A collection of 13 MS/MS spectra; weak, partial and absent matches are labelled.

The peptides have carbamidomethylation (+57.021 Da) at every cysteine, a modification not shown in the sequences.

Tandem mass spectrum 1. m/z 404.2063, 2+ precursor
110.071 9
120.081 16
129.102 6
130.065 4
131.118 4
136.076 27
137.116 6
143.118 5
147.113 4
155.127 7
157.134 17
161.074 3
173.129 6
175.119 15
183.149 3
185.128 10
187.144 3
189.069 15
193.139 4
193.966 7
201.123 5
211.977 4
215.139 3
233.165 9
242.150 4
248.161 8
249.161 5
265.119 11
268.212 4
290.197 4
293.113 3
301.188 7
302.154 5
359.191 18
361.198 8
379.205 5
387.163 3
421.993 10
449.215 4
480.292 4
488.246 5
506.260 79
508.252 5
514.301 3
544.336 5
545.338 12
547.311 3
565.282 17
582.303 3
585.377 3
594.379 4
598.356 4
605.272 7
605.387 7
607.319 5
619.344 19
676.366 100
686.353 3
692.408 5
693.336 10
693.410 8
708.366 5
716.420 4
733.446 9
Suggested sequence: MGIFSSR(+10.01)
Reliability: near certain
Fragment assignments:
110.071 9 unassigned
120.081 16 imm. F
129.102 6 unassigned
130.065 4 unassigned
131.118 4 unassigned
136.076 27 unassigned
137.116 6 unassigned
143.118 5 unassigned
147.113 4 unassigned
155.127 7 unassigned
157.134 17 unassigned
161.074 3 a2
173.129 6 unassigned
175.119 15 unassigned
183.149 3 unassigned
185.128 10 y1
187.144 3 unassigned
189.069 15 b2
193.139 4 unassigned
193.966 7 unassigned
201.123 5 unassigned
211.977 4 unassigned
215.139 3 unassigned
233.165 9 unassigned
242.150 4 unassigned
248.161 8 unassigned
249.161 5 unassigned
265.119 11 unassigned
268.212 4 unassigned
290.197 4 unassigned
293.113 3 unassigned
301.188 7 unassigned
302.154 5 b3
359.191 18 y3
361.198 8 unassigned
379.205 5 unassigned
387.163 3 unassigned
421.993 10 unassigned
449.215 4 unassigned
480.292 4 unassigned
488.246 5 y4-H2O
506.260 79 y4
508.252 5 unassigned
514.301 3 unassigned
544.336 5 unassigned
545.338 12 unassigned
547.311 3 unassigned
565.282 17 unassigned
582.303 3 unassigned
585.377 3 unassigned
594.379 4 unassigned
598.356 4 unassigned
605.272 7 b6-H2O
605.387 7 unassigned
607.319 5 unassigned
619.344 19 y5
676.366 100 y6
686.353 3 unassigned
692.408 5 unassigned
693.336 10 unassigned
693.410 8 unassigned
708.366 5 unassigned
716.420 4 unassigned
733.446 9 unassigned

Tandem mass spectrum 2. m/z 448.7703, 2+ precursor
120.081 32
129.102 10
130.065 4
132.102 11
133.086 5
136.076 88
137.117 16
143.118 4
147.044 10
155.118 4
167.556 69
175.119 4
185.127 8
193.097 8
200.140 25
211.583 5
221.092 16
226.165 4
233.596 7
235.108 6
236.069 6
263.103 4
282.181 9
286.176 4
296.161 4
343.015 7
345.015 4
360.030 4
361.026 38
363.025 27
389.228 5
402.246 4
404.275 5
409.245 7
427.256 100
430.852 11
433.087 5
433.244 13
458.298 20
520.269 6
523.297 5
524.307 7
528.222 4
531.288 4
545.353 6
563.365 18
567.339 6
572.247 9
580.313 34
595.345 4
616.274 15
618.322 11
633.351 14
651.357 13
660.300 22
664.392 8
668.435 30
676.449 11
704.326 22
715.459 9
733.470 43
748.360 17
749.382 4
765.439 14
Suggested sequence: YGLK(+8.01)PPTL
Reliability: near certain
Fragment assignments:
120.081 32 unassigned
129.102 10 unassigned
130.065 4 unassigned
132.102 11 y1
133.086 5 unassigned
136.076 88 imm. Y
137.117 16 unassigned
143.118 4 unassigned
147.044 10 unassigned
155.118 4 unassigned
167.556 69 unassigned
175.119 4 unassigned
185.127 8 unassigned
193.097 8 a2
200.140 25 unassigned
211.583 5 unassigned
221.092 16 b2
226.165 4 unassigned
233.596 7 unassigned
235.108 6 unassigned
236.069 6 unassigned
263.103 4 unassigned
282.181 9 unassigned
286.176 4 unassigned
296.161 4 int(PPT)
343.015 7 unassigned
345.015 4 unassigned
360.030 4 unassigned
361.026 38 unassigned
363.025 27 unassigned
389.228 5 unassigned
402.246 4 unassigned
404.275 5 int(GLK(+8.01)P)
409.245 7 y4-H2O
427.256 100 y4
430.852 11 unassigned
433.087 5 unassigned
433.244 13 unassigned
458.298 20 unassigned
520.269 6 unassigned
523.297 5 unassigned
524.307 7 unassigned
528.222 4 unassigned
531.288 4 unassigned
545.353 6 y5-H2O
563.365 18 y5
567.339 6 b5
572.247 9 unassigned
580.313 34 unassigned
595.345 4 unassigned
616.274 15 unassigned
618.322 11 unassigned
633.351 14 unassigned
651.357 13 unassigned
660.300 22 unassigned
664.392 8 b6
668.435 30 unassigned
676.449 11 y6
704.326 22 unassigned
715.459 9 y7-H2O
733.470 43 y7
748.360 17 unassigned
749.382 4 unassigned
765.439 14 b7

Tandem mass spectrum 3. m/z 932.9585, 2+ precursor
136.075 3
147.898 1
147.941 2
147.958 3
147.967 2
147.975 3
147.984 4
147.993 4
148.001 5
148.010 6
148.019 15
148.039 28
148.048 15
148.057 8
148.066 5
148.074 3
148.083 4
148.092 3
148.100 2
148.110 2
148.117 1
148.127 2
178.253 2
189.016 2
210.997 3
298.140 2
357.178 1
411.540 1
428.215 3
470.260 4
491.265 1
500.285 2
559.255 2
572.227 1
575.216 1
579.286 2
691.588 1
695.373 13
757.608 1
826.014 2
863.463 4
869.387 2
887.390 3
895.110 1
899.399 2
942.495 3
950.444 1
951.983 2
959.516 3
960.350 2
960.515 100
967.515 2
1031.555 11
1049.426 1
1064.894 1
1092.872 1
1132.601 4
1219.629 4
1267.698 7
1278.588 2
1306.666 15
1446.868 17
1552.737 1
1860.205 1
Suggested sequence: ALQDMSSTAPPAPQPSTR(+10.01)
Reliability: near certain
Fragment assignments:
136.075 3 unassigned
147.898 1 unassigned
147.941 2 unassigned
147.958 3 unassigned
147.967 2 unassigned
147.975 3 unassigned
147.984 4 unassigned
147.993 4 unassigned
148.001 5 unassigned
148.010 6 unassigned
148.019 15 unassigned
148.039 28 unassigned
148.048 15 unassigned
148.057 8 unassigned
148.066 5 unassigned
148.074 3 unassigned
148.083 4 unassigned
148.092 3 unassigned
148.100 2 unassigned
148.110 2 unassigned
148.117 1 unassigned
148.127 2 unassigned
178.253 2 unassigned
189.016 2 unassigned
210.997 3 unassigned
298.140 2 unassigned
357.178 1 int(LQD)
411.540 1 unassigned
428.215 3 b4
470.260 4 y4
491.265 1 int(PPAPQ)
500.285 2 unassigned
559.255 2 b5
572.227 1 unassigned
575.216 1 unassigned
579.286 2 unassigned
691.588 1 unassigned
695.373 13 y6
757.608 1 unassigned
826.014 2 unassigned
863.463 4 y8
869.387 2 unassigned
887.390 3 b9-H2O
895.110 1 unassigned
899.399 2 unassigned
942.495 3 unassigned
950.444 1 unassigned
951.983 2 unassigned
959.516 3 unassigned
960.350 2 unassigned
960.515 100 y9
967.515 2 unassigned
1031.555 11 y10
1049.426 1 unassigned
1064.894 1 unassigned
1092.872 1 unassigned
1132.601 4 y11
1219.629 4 y12
1267.698 7 unassigned
1278.588 2 unassigned
1306.666 15 y13
1446.868 17 unassigned
1552.737 1 y15
1860.205 1 unassigned

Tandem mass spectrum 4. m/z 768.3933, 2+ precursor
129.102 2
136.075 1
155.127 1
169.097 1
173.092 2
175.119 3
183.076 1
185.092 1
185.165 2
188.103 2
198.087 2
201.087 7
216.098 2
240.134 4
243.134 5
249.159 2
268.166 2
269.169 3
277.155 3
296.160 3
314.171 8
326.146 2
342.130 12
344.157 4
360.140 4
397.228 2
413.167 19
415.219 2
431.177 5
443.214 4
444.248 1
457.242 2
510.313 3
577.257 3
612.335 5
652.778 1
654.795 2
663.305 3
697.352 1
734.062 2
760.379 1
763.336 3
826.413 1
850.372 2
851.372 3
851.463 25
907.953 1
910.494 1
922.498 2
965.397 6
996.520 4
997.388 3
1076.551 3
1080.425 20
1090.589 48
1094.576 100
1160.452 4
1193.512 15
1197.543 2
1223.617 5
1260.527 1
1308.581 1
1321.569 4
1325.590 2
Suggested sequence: EALEPSGENVIQNK(+8.01)
Reliability: very likely
Fragment assignments:
129.102 2 unassigned
136.075 1 unassigned
155.127 1 y1
169.097 1 unassigned
173.092 2 a2
175.119 3 unassigned
183.076 1 b2-H2O
185.092 1 unassigned
185.165 2 unassigned
188.103 2 unassigned
198.087 2 unassigned
201.087 7 b2
216.098 2 unassigned
240.134 4 unassigned
243.134 5 unassigned
249.159 2 unassigned
268.166 2 unassigned
269.169 3 y2
277.155 3 unassigned
296.160 3 b3-H2O
314.171 8 b3
326.146 2 unassigned
342.130 12 unassigned
344.157 4 unassigned
360.140 4 unassigned
397.228 2 y3
413.167 19 unassigned
415.219 2 a4
431.177 5 unassigned
443.214 4 b4
444.248 1 unassigned
457.242 2 unassigned
510.313 3 y4
577.257 3 unassigned
612.335 5 unassigned
652.778 1 unassigned
654.795 2 unassigned
663.305 3 unassigned
697.352 1 unassigned
734.062 2 unassigned
760.379 1 unassigned
763.336 3 unassigned
826.413 1 unassigned
850.372 2 unassigned
851.372 3 unassigned
851.463 25 unassigned
907.953 1 unassigned
910.494 1 unassigned
922.498 2 unassigned
965.397 6 unassigned
996.520 4 y9
997.388 3 unassigned
1076.551 3 y10-NH3
1080.425 20 unassigned
1090.589 48 unassigned
1094.576 100 unassigned
1160.452 4 unassigned
1193.512 15 unassigned
1197.543 2 unassigned
1223.617 5 unassigned
1260.527 1 unassigned
1308.581 1 unassigned
1321.569 4 unassigned
1325.590 2 unassigned

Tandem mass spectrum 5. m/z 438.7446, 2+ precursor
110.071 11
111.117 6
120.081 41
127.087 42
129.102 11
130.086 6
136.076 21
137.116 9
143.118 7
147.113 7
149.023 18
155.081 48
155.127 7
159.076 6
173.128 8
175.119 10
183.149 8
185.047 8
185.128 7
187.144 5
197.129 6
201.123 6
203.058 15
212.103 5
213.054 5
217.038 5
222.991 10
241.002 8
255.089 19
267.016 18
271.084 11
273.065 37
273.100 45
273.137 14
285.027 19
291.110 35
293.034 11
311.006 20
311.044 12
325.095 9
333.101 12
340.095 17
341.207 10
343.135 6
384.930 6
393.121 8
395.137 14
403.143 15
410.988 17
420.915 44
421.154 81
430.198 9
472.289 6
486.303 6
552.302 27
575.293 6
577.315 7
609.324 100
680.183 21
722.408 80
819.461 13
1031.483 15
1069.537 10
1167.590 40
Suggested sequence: GPLGPNWK(+8.01)
Reliability: near certain
Fragment assignments:
110.071 11 unassigned
111.117 6 unassigned
120.081 41 unassigned
127.087 42 a2
129.102 11 unassigned
130.086 6 unassigned
136.076 21 unassigned
137.116 9 y1-H2O
143.118 7 unassigned
147.113 7 unassigned
149.023 18 unassigned
155.081 48 b2
155.127 7 y1
159.076 6 unassigned
173.128 8 unassigned
175.119 10 unassigned
183.149 8 unassigned
185.047 8 unassigned
185.128 7 unassigned
187.144 5 unassigned
197.129 6 unassigned
201.123 6 unassigned
203.058 15 unassigned
212.103 5 unassigned
213.054 5 unassigned
217.038 5 unassigned
222.991 10 unassigned
241.002 8 unassigned
255.089 19 unassigned
267.016 18 unassigned
271.084 11 unassigned
273.065 37 unassigned
273.100 45 unassigned
273.137 14 unassigned
285.027 19 unassigned
291.110 35 unassigned
293.034 11 unassigned
311.006 20 unassigned
311.044 12 unassigned
325.095 9 unassigned
333.101 12 unassigned
340.095 17 unassigned
341.207 10 y2
343.135 6 unassigned
384.930 6 unassigned
393.121 8 unassigned
395.137 14 unassigned
403.143 15 unassigned
410.988 17 unassigned
420.915 44 unassigned
421.154 81 unassigned
430.198 9 unassigned
472.289 6 unassigned
486.303 6 unassigned
552.302 27 y4
575.293 6 unassigned
577.315 7 unassigned
609.324 100 y5
680.183 21 unassigned
722.408 80 y6
819.461 13 y7
1031.483 15 unassigned
1069.537 10 unassigned
1167.590 40 unassigned

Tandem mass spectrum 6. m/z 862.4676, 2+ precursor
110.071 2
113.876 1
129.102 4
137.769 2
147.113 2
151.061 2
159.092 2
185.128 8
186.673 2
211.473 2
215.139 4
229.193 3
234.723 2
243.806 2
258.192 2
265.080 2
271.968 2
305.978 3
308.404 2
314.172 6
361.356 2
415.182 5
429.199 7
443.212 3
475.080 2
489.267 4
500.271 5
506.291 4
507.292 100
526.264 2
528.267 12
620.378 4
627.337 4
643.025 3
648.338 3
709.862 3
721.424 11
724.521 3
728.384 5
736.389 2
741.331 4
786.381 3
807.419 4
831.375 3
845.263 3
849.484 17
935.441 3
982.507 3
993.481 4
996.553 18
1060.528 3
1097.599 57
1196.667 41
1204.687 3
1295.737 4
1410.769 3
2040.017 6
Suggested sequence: LAEDVVTFQTLPPQR(+10.01)
Reliability: near certain
Fragment assignments:
110.071 2 unassigned
113.876 1 unassigned
129.102 4 unassigned
137.769 2 unassigned
147.113 2 unassigned
151.061 2 unassigned
159.092 2 unassigned
185.128 8 b2
186.673 2 unassigned
211.473 2 unassigned
215.139 4 int(TL)
229.193 3 unassigned
234.723 2 unassigned
243.806 2 unassigned
258.192 2 unassigned
265.080 2 unassigned
271.968 2 unassigned
305.978 3 unassigned
308.404 2 unassigned
314.172 6 b3
361.356 2 unassigned
415.182 5 int(AEDV)
429.199 7 b4
443.212 3 int(EDVV)
475.080 2 unassigned
489.267 4 unassigned
500.271 5 a5
506.291 4 unassigned
507.292 100 y4
526.264 2 unassigned
528.267 12 b5
620.378 4 y5
627.337 4 b6
643.025 3 unassigned
648.338 3 unassigned
709.862 3 unassigned
721.424 11 y6
724.521 3 unassigned
728.384 5 b7
736.389 2 unassigned
741.331 4 unassigned
786.381 3 unassigned
807.419 4 unassigned
831.375 3 unassigned
845.263 3 unassigned
849.484 17 y7
935.441 3 unassigned
982.507 3 unassigned
993.481 4 unassigned
996.553 18 y8
1060.528 3 unassigned
1097.599 57 y9
1196.667 41 y10
1204.687 3 unassigned
1295.737 4 y11
1410.769 3 y12
2040.017 6 unassigned

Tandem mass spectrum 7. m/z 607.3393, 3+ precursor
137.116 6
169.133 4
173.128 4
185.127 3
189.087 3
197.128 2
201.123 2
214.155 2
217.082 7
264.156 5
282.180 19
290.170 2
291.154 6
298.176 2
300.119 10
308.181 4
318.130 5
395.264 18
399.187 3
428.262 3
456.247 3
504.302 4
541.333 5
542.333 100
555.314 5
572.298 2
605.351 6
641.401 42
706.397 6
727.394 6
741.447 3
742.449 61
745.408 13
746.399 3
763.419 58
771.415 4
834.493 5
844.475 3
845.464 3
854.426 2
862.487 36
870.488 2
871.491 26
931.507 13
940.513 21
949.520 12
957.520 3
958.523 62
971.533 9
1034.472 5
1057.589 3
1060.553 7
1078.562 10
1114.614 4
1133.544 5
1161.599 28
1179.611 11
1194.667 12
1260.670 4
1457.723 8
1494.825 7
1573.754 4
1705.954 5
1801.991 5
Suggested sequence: NGK(+8.01)PVTTGVSETVFLPR(+10.01)
Reliability: near certain
Fragment assignments:
137.116 6 unassigned
169.133 4 int(PV-CO)
173.128 4 int(VT-CO)
185.127 3 y1
189.087 3 int(SE-CO)
197.128 2 int(PV)
201.123 2 int(VT)
214.155 2 unassigned
217.082 7 int(SE)
264.156 5 unassigned
282.180 19 y2
290.170 2 b3-H2O
291.154 6 b3-NH3
298.176 2 int(PVT)
300.119 10 int(SET-H2O)
308.181 4 b3
318.130 5 int(SET)
395.264 18 y3
399.187 3 unassigned
428.262 3 unassigned
456.247 3 int(PVTTG)
504.302 4 b5
541.333 5 unassigned
542.333 100 y4
555.314 5 int(PVTTGV)
572.298 2 unassigned
605.351 6 b6
641.401 42 y5
706.397 6 b7
727.394 6 unassigned
741.447 3 unassigned
742.449 61 y6
745.408 13 b8-H2O
746.399 3 b8-NH3
763.419 58 b8
771.415 4 unassigned
834.493 5 a9
844.475 3 b9-H2O
845.464 3 b9-NH3
854.426 2 unassigned
862.487 36 b9
870.488 2 unassigned
871.491 26 y7
931.507 13 b10-H2O
940.513 21 y8-H2O
949.520 12 b10
957.520 3 unassigned
958.523 62 y8
971.533 9 unassigned
1034.472 5 unassigned
1057.589 3 y9
1060.553 7 b11-H2O
1078.562 10 b11
1114.614 4 y10
1133.544 5 unassigned
1161.599 28 b12-H2O
1179.611 11 b12
1194.667 12 unassigned
1260.670 4 b13-H2O
1457.723 8 unassigned
1494.825 7 y14-H2O
1573.754 4 unassigned
1705.954 5 y16
1801.991 5 unassigned

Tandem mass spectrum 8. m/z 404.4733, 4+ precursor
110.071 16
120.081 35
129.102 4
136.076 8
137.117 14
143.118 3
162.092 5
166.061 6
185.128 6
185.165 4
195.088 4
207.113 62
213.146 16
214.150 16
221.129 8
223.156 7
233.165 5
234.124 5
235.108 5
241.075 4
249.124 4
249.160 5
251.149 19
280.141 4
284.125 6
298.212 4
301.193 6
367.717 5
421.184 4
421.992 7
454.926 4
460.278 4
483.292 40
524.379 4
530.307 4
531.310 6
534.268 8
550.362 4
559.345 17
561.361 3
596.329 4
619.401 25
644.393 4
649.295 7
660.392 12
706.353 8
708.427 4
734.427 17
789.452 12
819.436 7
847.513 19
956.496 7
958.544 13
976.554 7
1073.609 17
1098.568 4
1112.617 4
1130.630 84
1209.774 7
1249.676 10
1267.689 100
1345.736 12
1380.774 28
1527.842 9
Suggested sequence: SFLHGPELDK(+8.01)GQLR(+10.01)
Reliability: near certain
Fragment assignments:
110.071 16 imm. H
120.081 35 imm. F
129.102 4 unassigned
136.076 8 unassigned
137.117 14 unassigned
143.118 3 unassigned
162.092 5 unassigned
166.061 6 unassigned
185.128 6 y1
185.165 4 unassigned
195.088 4 int(HG)
207.113 62 a2
213.146 16 unassigned
214.150 16 unassigned
221.129 8 unassigned
223.156 7 int(LH-CO)
233.165 5 unassigned
234.124 5 b4-H2O++
235.108 5 b2
241.075 4 unassigned
249.124 4 unassigned
249.160 5 unassigned
251.149 19 int(LH)
280.141 4 unassigned
284.125 6 int(GPE)
298.212 4 y2
301.193 6 unassigned
367.717 5 y6++
421.184 4 int(HGPE)
421.992 7 unassigned
454.926 4 unassigned
460.278 4 unassigned
483.292 40 y4
524.379 4 unassigned
530.307 4 unassigned
531.310 6 unassigned
534.268 8 unassigned
550.362 4 unassigned
559.345 17 unassigned
561.361 3 unassigned
596.329 4 unassigned
619.401 25 y5
644.393 4 unassigned
649.295 7 unassigned
660.392 12 unassigned
706.353 8 unassigned
708.427 4 unassigned
734.427 17 y6
789.452 12 unassigned
819.436 7 unassigned
847.513 19 y7
956.496 7 unassigned
958.544 13 y8-H2O
976.554 7 y8
1073.609 17 y9
1098.568 4 unassigned
1112.617 4 y10-H2O
1130.630 84 y10
1209.774 7 unassigned
1249.676 10 y11-H2O
1267.689 100 y11
1345.736 12 unassigned
1380.774 28 y12
1527.842 9 y13

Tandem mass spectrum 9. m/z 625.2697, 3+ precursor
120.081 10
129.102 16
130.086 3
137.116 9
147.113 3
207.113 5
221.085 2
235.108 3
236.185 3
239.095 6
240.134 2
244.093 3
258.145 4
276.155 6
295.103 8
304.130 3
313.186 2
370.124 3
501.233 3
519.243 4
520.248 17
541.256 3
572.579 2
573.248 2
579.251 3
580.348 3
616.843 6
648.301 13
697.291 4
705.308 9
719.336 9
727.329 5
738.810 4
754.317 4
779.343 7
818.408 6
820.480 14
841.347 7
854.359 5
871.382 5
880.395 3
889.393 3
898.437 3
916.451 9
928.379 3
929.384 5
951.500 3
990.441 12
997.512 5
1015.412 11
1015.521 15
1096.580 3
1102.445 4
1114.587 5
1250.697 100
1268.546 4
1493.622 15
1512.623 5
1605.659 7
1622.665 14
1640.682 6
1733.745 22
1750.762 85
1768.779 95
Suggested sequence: not identified

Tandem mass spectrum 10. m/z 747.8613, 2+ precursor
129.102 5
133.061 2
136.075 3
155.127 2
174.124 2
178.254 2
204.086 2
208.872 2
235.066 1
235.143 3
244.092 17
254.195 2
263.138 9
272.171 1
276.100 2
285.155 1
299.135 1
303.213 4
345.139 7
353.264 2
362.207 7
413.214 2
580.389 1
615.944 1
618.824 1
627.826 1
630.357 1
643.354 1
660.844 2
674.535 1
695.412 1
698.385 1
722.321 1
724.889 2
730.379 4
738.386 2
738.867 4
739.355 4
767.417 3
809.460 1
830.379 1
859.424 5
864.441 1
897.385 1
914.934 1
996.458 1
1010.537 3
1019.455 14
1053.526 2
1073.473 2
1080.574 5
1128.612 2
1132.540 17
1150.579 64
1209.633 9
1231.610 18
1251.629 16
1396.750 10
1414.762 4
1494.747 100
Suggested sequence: DQTPDENDQVVVK(+8.01)
Reliability: near certain
Fragment assignments:
129.102 5 unassigned
133.061 2 unassigned
136.075 3 unassigned
155.127 2 y1
174.124 2 unassigned
178.254 2 unassigned
204.086 2 unassigned
208.872 2 unassigned
235.066 1 unassigned
235.143 3 unassigned
244.092 17 b2
254.195 2 y2
263.138 9 unassigned
272.171 1 unassigned
276.100 2 unassigned
285.155 1 unassigned
299.135 1 unassigned
303.213 4 unassigned
345.139 7 b3
353.264 2 y3
362.207 7 unassigned
413.214 2 unassigned
580.389 1 y5
615.944 1 unassigned
618.824 1 unassigned
627.826 1 unassigned
630.357 1 unassigned
643.354 1 unassigned
660.844 2 unassigned
674.535 1 unassigned
695.412 1 y6
698.385 1 unassigned
722.321 1 unassigned
724.889 2 unassigned
730.379 4 unassigned
738.386 2 unassigned
738.867 4 unassigned
739.355 4 unassigned
767.417 3 unassigned
809.460 1 y7
830.379 1 unassigned
859.424 5 unassigned
864.441 1 unassigned
897.385 1 unassigned
914.934 1 unassigned
996.458 1 unassigned
1010.537 3 unassigned
1019.455 14 unassigned
1053.526 2 y9
1073.473 2 unassigned
1080.574 5 unassigned
1128.612 2 unassigned
1132.540 17 unassigned
1150.579 64 y10
1209.633 9 unassigned
1231.610 18 unassigned
1251.629 16 y11
1396.750 10 unassigned
1414.762 4 unassigned
1494.747 100 unassigned

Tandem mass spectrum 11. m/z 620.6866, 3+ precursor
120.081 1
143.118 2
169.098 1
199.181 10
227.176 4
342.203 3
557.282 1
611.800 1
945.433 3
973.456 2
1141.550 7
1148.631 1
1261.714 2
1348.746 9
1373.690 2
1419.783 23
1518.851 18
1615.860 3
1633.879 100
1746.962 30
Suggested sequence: ILDVASLEVLNEVNR(+10.01)R(+10.01)
Reliability: very likely
Fragment assignments:
120.081 1 unassigned
143.118 2 unassigned
169.098 1 unassigned
199.181 10 a2
227.176 4 b2
342.203 3 b3
557.282 1 unassigned
611.800 1 unassigned
945.433 3 unassigned
973.456 2 unassigned
1141.550 7 unassigned
1148.631 1 y9
1261.714 2 y10
1348.746 9 y11
1373.690 2 unassigned
1419.783 23 y12
1518.851 18 y13
1615.860 3 y14-H2O
1633.879 100 y14
1746.962 30 y15

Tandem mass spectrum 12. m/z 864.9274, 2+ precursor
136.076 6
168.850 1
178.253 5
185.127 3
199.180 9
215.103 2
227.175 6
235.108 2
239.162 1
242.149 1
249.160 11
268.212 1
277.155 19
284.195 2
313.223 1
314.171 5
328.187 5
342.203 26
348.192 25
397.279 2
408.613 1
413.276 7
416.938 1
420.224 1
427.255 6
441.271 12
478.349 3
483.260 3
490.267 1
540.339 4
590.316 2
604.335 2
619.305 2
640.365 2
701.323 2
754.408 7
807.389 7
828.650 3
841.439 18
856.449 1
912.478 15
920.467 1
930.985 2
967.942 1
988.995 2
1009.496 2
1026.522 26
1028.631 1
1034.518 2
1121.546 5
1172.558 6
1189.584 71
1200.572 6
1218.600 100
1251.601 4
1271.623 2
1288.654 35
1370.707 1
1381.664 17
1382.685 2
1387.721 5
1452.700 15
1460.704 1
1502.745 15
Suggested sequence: IYAYPSNITSETGFR(+10.01)
Reliability: near certain
Fragment assignments:
136.076 6 imm. Y
168.850 1 unassigned
178.253 5 unassigned
185.127 3 y1
199.180 9 unassigned
215.103 2 unassigned
227.175 6 unassigned
235.108 2 unassigned
239.162 1 unassigned
242.149 1 unassigned
249.160 11 a2
268.212 1 unassigned
277.155 19 b2
284.195 2 unassigned
313.223 1 unassigned
314.171 5 unassigned
328.187 5 unassigned
342.203 26 unassigned
348.192 25 b3
397.279 2 unassigned
408.613 1 unassigned
413.276 7 unassigned
416.938 1 unassigned
420.224 1 unassigned
427.255 6 unassigned
441.271 12 unassigned
478.349 3 unassigned
483.260 3 unassigned
490.267 1 y4
540.339 4 unassigned
590.316 2 unassigned
604.335 2 unassigned
619.305 2 y5
640.365 2 unassigned
701.323 2 unassigned
754.408 7 unassigned
807.389 7 y7
828.650 3 unassigned
841.439 18 unassigned
856.449 1 unassigned
912.478 15 unassigned
920.467 1 y8
930.985 2 unassigned
967.942 1 unassigned
988.995 2 unassigned
1009.496 2 unassigned
1026.522 26 unassigned
1028.631 1 unassigned
1034.518 2 y9
1121.546 5 y10
1172.558 6 unassigned
1189.584 71 unassigned
1200.572 6 unassigned
1218.600 100 y11
1251.601 4 unassigned
1271.623 2 unassigned
1288.654 35 unassigned
1370.707 1 unassigned
1381.664 17 y12
1382.685 2 unassigned
1387.721 5 unassigned
1452.700 15 y13
1460.704 1 unassigned
1502.745 15 unassigned

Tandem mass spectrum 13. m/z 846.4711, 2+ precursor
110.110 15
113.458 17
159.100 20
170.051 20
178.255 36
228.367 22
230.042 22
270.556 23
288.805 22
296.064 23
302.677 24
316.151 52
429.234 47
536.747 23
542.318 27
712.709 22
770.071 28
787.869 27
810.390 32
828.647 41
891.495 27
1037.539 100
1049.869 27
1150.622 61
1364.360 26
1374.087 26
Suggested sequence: TDVLILPEEVEWIK(+8.01)
Reliability: very likely
Fragment assignments:
110.110 15 unassigned
113.458 17 unassigned
159.100 20 unassigned
170.051 20 unassigned
178.255 36 unassigned
228.367 22 unassigned
230.042 22 unassigned
270.556 23 unassigned
288.805 22 unassigned
296.064 23 unassigned
302.677 24 unassigned
316.151 52 b3
429.234 47 b4
536.747 23 unassigned
542.318 27 b5
712.709 22 unassigned
770.071 28 unassigned
787.869 27 unassigned
810.390 32 unassigned
828.647 41 unassigned
891.495 27 unassigned
1037.539 100 y8
1049.869 27 unassigned
1150.622 61 y9
1364.360 26 unassigned
1374.087 26 unassigned

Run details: The specimen is from Homo sapiens. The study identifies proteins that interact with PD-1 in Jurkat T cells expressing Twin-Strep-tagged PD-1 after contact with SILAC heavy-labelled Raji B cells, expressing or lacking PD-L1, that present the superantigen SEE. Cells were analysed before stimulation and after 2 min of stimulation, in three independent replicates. Jurkat-PD-1-OST cells mixed with SILAC heavy (Lys8/Arg10) Raji cells plus SEE, lysed in n-dodecyl-β-maltoside, Strep-Tactin affinity purification, trypsin digestion; Orbitrap Fusion Lumos HCD data-dependent acquisition. The protease used was trypsin. Spectrometer: Orbitrap Fusion Lumos. Fragment m/z values are singly charged equivalents where a charge could be assigned, and as recorded otherwise.